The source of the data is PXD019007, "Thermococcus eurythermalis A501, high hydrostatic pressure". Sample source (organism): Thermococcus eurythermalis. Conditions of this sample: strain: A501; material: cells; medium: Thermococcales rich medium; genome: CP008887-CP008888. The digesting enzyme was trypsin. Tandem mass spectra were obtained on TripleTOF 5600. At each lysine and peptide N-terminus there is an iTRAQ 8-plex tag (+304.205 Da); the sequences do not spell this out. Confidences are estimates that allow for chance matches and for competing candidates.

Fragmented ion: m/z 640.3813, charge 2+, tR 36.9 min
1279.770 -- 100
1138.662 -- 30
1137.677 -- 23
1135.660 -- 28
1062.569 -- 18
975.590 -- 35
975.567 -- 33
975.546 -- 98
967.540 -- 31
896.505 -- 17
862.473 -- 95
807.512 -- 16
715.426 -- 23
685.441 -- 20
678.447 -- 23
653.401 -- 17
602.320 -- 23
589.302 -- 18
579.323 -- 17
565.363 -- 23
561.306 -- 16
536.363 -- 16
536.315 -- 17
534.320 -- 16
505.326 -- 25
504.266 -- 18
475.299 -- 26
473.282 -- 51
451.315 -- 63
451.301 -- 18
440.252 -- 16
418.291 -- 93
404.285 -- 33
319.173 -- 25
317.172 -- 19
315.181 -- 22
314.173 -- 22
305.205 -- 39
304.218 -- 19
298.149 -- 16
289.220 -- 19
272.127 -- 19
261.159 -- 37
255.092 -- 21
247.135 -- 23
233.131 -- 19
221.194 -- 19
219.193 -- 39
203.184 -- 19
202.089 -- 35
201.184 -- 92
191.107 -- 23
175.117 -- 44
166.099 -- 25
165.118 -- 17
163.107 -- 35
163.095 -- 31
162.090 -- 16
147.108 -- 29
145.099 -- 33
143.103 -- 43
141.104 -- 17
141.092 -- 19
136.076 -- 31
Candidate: LFLEALNR [secure]
Modifications: only the fixed ones | Matched intensity: 18% | Cleavages seen: 5 of 7
Assigned peaks:
y1	175.117
y4	473.282
y5	602.320
y7	862.473
b1	418.291
b2	565.363
b3	678.447